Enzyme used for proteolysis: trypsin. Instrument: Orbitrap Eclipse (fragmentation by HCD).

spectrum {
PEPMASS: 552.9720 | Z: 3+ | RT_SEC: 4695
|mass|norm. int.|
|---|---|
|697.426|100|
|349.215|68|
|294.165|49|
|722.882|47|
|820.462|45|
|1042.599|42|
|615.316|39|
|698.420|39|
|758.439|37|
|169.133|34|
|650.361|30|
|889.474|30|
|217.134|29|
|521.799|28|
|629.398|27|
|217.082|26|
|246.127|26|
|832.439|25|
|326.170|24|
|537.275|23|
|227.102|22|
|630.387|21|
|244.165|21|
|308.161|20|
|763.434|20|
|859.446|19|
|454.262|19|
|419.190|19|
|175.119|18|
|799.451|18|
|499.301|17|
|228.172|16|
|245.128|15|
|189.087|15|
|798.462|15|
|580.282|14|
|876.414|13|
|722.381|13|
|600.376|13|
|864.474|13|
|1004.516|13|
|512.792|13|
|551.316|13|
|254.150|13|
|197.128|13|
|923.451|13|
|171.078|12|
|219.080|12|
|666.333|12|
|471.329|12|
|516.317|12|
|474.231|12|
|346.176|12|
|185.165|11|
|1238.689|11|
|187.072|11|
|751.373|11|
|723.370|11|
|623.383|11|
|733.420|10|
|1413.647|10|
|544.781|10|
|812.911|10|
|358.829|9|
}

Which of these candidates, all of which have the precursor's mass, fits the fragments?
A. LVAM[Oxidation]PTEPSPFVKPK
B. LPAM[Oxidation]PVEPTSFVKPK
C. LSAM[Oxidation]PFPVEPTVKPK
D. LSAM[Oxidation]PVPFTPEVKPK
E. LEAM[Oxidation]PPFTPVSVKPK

D (LSAM[Oxidation]PVPFTPEVKPK).

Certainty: very strong
Marked peaks: y2 = 244.165, b3-H2O = 254.150, int(PEV-H2O) = 308.161, int(PEV) = 326.170, int(PFT) = 346.176, y6 2+ = 349.215, b4 = 419.190, int(PEVK) = 454.262, y4 = 471.329, y9-H2O 2+ = 512.792, y9 2+ = 521.799, b6-CH4SO = 551.316, y5 = 600.376, b6 = 615.316, y6 = 697.426, y7 = 798.462, b8 = 859.446, y9 = 1042.599
Further peaks fit a co-eluting peptide: TDMELEVLR, charge 2, m/z 553.28; its peaks: y1 = 175.119, b2 = 217.082, y4 = 516.317, y5 = 629.398, y6 = 758.439, y7 = 889.474